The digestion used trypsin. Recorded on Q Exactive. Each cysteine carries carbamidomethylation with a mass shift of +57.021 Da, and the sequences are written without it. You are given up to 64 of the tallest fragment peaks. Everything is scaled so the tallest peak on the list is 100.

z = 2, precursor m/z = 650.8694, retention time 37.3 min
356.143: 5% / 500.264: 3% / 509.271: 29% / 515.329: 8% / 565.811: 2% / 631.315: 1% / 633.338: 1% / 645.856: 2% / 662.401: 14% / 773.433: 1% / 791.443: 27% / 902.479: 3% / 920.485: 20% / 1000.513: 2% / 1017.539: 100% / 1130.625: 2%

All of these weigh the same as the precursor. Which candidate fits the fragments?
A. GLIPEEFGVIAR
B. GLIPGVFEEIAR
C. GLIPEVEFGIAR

Final answer: A, GLIPEEFGVIAR.

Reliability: very high, 99%
Fragment assignments: 515.329 -> y5 | 662.401 -> y6 | 791.443 -> y7 | 920.485 -> y8 | 1017.539 -> y9 | 509.271 -> y9++ | 1130.625 -> y10 | 565.811 -> y10++ | 773.433 -> y7-H2O | 902.479 -> y8-H2O | 1000.513 -> y9-NH3 | 500.264 -> y9-H2O++